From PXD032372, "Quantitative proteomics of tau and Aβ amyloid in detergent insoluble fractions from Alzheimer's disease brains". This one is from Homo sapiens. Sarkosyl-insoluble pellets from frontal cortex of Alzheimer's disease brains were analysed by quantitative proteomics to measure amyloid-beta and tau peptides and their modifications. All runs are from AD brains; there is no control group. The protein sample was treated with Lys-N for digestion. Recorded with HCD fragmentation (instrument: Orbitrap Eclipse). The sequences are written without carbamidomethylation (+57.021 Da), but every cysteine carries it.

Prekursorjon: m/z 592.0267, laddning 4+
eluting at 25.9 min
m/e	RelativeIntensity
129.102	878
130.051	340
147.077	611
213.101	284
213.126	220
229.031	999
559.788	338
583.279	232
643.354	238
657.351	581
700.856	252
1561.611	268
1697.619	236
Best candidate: KKLEKEEEEGISQESSEEEQ
How sure: 0.60
Next best: something unlisted (confidence 0.40)
Fragment matches: b2++ at 129.102; y1 at 147.077; b11++ at 657.351; y1-NH3 at 130.051; b12++ at 700.856